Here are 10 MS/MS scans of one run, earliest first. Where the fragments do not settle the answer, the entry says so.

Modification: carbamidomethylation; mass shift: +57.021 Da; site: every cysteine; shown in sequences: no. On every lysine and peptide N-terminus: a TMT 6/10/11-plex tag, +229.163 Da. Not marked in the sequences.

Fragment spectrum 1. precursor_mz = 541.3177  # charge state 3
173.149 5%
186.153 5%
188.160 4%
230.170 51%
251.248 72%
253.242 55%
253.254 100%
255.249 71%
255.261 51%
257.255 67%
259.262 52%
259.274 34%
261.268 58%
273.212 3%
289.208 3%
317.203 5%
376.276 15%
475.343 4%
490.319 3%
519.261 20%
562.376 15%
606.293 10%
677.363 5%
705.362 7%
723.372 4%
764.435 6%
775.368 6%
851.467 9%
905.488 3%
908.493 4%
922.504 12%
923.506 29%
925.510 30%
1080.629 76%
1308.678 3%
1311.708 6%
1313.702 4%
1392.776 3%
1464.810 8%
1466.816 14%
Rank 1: ATEEDKNK
ID confidence: 0.45
Also possible: another sequence or form - 0.55
Peak labels:
173.149 5% <?>
186.153 5% <?>
188.160 4% <?>
230.170 51% <whole tag>
251.248 72% <?>
253.242 55% <?>
253.254 100% <?>
255.249 71% <?>
255.261 51% <?>
257.255 67% <?>
259.262 52% <?>
259.274 34% <?>
261.268 58% <?>
273.212 3% <a1>
289.208 3% <?>
317.203 5% <?>
376.276 15% <y1>
475.343 4% <?>
490.319 3% <y2>
519.261 20% <?>
562.376 15% <?>
606.293 10% <?>
677.363 5% <?>
705.362 7% <?>
723.372 4% <?>
764.435 6% <?>
775.368 6% <b5>
851.467 9% <?>
905.488 3% <?>
908.493 4% <?>
922.504 12% <?>
923.506 29% <?>
925.510 30% <?>
1080.629 76% <?>
1308.678 3% <?>
1311.708 6% <?>
1313.702 4% <?>
1392.776 3% <?>
1464.810 8% <?>
1466.816 14% <?>

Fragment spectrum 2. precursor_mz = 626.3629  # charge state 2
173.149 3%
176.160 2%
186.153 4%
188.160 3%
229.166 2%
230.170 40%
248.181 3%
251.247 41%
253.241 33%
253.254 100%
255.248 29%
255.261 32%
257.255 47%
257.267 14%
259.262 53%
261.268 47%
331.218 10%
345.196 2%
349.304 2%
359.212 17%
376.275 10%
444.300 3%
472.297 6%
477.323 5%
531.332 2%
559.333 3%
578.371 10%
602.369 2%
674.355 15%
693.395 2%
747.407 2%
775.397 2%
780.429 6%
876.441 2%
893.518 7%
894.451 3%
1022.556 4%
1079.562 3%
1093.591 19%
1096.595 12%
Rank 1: ELSDTTK
ID confidence: 0.90
Also possible: none found
Share of listed intensity explained: 23%
Peak labels:
173.149 3% <?>
176.160 2% <?>
186.153 4% <?>
188.160 3% <?>
229.166 2% <?>
230.170 40% <whole tag>
248.181 3% <?>
251.247 41% <?>
253.241 33% <?>
253.254 100% <?>
255.248 29% <?>
255.261 32% <?>
257.255 47% <?>
257.267 14% <?>
259.262 53% <?>
261.268 47% <?>
331.218 10% <a1>
345.196 2% <?>
349.304 2% <?>
359.212 17% <b1>
376.275 10% <y1>
444.300 3% <a2>
472.297 6% <b2>
477.323 5% <y2>
531.332 2% <a3>
559.333 3% <b3>
578.371 10% <y3>
602.369 2% <?>
674.355 15% <b4>
693.395 2% <y4>
747.407 2% <a5>
775.397 2% <b5>
780.429 6% <y5>
876.441 2% <?>
893.518 7% <y6>
894.451 3% <?>
1022.556 4% <?>
1079.562 3% <?>
1093.591 19% <?>
1096.595 12% <?>

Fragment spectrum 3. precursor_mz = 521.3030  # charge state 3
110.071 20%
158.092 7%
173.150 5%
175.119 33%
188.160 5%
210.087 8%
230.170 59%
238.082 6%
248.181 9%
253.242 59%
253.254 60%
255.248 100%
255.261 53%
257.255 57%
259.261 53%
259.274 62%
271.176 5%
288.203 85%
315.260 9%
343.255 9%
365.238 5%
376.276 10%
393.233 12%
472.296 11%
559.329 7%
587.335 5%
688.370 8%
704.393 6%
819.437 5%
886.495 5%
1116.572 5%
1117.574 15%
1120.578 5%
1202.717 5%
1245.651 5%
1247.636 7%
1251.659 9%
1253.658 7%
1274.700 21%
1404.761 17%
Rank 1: LESENKDLR
ID confidence: 0.90
Also possible: none found
Share of listed intensity explained: 30%
Peak labels:
110.071 20% <?>
158.092 7% <y1-NH3>
173.150 5% <?>
175.119 33% <y1>
188.160 5% <?>
210.087 8% <?>
230.170 59% <whole tag>
238.082 6% <?>
248.181 9% <?>
253.242 59% <?>
253.254 60% <?>
255.248 100% <?>
255.261 53% <?>
257.255 57% <?>
259.261 53% <?>
259.274 62% <?>
271.176 5% <y2-NH3>
288.203 85% <y2>
315.260 9% <a1>
343.255 9% <b1>
365.238 5% <?>
376.276 10% <?>
393.233 12% <?>
472.296 11% <b2>
559.329 7% <b3>
587.335 5% <int(NKD)>
688.370 8% <b4>
704.393 6% <?>
819.437 5% <?>
886.495 5% <?>
1116.572 5% <?>
1117.574 15% <?>
1120.578 5% <?>
1202.717 5% <?>
1245.651 5% <?>
1247.636 7% <?>
1251.659 9% <?>
1253.658 7% <?>
1274.700 21% <b7>
1404.761 17% <?>

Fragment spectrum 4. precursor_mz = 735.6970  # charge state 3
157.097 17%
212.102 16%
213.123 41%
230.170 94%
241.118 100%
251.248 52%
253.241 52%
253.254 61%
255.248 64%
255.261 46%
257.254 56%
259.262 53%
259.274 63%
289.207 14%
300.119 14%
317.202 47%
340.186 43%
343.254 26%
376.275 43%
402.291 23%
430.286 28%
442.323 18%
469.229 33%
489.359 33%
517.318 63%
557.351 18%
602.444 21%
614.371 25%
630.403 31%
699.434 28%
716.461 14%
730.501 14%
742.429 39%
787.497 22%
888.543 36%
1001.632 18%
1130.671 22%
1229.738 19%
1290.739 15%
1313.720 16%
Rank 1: none found

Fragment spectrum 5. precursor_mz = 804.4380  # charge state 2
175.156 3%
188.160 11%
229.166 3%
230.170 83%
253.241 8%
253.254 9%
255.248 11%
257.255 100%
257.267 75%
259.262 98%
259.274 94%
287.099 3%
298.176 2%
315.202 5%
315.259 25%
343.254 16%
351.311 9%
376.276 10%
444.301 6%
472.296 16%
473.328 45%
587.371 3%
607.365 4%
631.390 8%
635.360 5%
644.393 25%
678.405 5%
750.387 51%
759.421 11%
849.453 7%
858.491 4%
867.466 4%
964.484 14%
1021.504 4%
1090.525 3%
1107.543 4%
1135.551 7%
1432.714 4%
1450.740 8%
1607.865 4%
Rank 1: unassigned

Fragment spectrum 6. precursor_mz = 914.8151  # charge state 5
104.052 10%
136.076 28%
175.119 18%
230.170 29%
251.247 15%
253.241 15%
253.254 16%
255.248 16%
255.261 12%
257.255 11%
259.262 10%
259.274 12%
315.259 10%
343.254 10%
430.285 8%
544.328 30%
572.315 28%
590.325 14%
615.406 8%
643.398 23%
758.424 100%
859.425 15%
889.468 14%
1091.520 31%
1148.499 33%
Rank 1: no peptide assigned

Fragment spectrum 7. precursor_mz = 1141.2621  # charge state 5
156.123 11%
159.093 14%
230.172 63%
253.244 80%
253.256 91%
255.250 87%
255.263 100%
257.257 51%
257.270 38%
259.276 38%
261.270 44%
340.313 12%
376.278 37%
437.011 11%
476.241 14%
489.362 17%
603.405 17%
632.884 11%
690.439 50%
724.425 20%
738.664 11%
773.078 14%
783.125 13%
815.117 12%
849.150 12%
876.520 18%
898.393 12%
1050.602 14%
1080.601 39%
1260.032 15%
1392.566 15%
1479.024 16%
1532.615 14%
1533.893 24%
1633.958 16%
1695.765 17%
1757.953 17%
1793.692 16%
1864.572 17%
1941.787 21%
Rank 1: unknown

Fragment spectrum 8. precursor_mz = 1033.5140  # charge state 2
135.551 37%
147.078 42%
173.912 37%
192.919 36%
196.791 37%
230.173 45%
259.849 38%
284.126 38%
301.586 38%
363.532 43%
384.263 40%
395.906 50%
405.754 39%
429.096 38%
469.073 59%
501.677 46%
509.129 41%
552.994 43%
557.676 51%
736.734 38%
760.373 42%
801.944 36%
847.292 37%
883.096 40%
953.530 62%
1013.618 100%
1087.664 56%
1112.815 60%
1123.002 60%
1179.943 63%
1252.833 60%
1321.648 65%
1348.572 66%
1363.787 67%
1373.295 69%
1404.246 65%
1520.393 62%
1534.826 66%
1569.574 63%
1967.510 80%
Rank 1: ENTWVSSSSVDLIDER
ID confidence: 0.60
Also possible: another sequence or form - 0.40
Peak labels:
135.551 37% <?>
147.078 42% <?>
173.912 37% <?>
192.919 36% <?>
196.791 37% <?>
230.173 45% <?>
259.849 38% <?>
284.126 38% <?>
301.586 38% <?>
363.532 43% <?>
384.263 40% <?>
395.906 50% <?>
405.754 39% <?>
429.096 38% <?>
469.073 59% <?>
501.677 46% <?>
509.129 41% <?>
552.994 43% <?>
557.676 51% <?>
736.734 38% <?>
760.373 42% <b4>
801.944 36% <?>
847.292 37% <?>
883.096 40% <?>
953.530 62% <?>
1013.618 100% <?>
1087.664 56% <?>
1112.815 60% <?>
1123.002 60% <?>
1179.943 63% <?>
1252.833 60% <?>
1321.648 65% <?>
1348.572 66% <?>
1363.787 67% <?>
1373.295 69% <?>
1404.246 65% <?>
1520.393 62% <?>
1534.826 66% <?>
1569.574 63% <?>
1967.510 80% <?>

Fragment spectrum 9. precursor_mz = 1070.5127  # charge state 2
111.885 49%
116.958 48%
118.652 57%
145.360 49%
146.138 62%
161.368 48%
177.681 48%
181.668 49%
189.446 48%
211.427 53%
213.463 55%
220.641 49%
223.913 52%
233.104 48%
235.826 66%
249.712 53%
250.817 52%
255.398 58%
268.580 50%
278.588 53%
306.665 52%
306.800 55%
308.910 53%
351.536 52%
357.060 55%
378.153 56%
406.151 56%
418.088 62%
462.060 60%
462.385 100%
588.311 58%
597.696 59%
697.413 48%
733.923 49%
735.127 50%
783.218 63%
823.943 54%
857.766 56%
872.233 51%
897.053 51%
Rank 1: not identified

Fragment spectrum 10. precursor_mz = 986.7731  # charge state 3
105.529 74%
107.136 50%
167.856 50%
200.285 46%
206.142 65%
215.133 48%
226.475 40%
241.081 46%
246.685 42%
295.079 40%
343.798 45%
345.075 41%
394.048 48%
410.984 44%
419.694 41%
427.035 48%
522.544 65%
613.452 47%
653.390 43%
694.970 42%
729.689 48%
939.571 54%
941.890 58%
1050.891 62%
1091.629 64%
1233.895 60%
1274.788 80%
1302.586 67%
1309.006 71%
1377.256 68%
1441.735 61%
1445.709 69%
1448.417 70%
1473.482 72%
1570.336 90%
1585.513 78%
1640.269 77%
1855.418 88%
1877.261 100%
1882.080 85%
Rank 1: unassigned

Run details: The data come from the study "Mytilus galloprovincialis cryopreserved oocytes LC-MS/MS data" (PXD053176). The sample under study is from Mytilus galloprovincialis. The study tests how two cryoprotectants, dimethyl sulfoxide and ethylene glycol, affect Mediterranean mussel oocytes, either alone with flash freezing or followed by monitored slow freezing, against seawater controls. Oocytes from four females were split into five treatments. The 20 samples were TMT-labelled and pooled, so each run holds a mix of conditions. Protease: trypsin. The mass spectrometer was LTQ Orbitrap Elite.